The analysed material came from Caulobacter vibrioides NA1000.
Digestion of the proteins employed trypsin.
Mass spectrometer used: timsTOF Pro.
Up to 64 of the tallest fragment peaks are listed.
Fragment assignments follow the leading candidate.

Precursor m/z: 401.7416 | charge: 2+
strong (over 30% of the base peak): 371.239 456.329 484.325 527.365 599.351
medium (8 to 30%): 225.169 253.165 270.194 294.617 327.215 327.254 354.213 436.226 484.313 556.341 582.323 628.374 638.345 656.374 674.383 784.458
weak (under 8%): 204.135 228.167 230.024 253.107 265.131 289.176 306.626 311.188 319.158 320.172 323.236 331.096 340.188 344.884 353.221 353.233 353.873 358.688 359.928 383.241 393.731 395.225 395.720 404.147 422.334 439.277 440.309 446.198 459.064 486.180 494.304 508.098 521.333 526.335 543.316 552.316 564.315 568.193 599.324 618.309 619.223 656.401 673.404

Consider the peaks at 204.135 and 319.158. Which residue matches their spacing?
That is a gap of 115.023, so it matches aspartate (D) (residue mass 115.027).

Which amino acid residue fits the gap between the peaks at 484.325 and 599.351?
gap=115.026; residue=aspartate (D); residue mass=115.027

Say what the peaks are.
y2 204.135; b2-NH3 253.165; b2 270.194; y3 319.158; b6-NH3^2 320.172; b3-H2O 353.233; b3-NH3 354.213; b3 371.239; a4 456.329; b4 484.325; b5-NH3 582.323; b5 599.351; y6-H2O 628.374; b6 656.374

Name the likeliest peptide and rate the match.
RLTIDGK (95%)

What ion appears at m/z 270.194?
m/z 270.194 corresponds to b2, i.e. the first 2 residues (RL), charge 1+.